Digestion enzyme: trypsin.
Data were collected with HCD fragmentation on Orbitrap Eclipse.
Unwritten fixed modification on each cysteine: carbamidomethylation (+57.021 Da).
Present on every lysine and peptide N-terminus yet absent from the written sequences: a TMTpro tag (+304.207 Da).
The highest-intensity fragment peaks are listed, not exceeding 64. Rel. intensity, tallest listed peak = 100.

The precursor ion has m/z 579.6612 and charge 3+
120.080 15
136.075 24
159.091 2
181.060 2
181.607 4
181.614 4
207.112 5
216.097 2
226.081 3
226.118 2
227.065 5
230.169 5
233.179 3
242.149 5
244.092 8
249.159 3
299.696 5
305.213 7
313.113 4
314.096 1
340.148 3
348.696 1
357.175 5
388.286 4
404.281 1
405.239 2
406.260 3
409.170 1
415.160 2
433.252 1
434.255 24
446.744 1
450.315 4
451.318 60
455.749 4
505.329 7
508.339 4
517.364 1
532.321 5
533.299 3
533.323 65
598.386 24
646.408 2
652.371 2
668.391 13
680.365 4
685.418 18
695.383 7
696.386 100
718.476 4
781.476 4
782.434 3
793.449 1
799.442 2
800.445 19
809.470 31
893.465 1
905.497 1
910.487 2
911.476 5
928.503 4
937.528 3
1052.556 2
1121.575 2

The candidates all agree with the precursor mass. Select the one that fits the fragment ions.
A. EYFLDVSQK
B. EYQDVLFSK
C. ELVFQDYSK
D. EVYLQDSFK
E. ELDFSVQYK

It is D, EVYLQDSFK. For the b and y ions, the match counts are 3 for A, 5 for B, 4 for C, 12 for D and 3 for E.

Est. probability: 99%
Explained peaks: 451.32 y1; 598.39 y2; 299.70 y2^2; 685.42 y3; 800.45 y4; 928.50 y5; 434.26 b1; 533.32 b2; 696.39 b3; 809.47 b4; 937.53 b5; 1052.56 b6; 782.43 y4-H2O; 910.49 y5-H2O; 911.48 y5-NH3; 455.75 y5-H2O^2; 1121.58 b7-H2O; 406.26 a1; 505.33 a2; 668.39 a3; 781.48 a4; 216.10 internal QD-CO; 242.15 internal LQ; 244.09 internal QD; 357.18 internal LQD; 120.08 imm. F; 136.08 imm. Y; 305.21 cleaved tag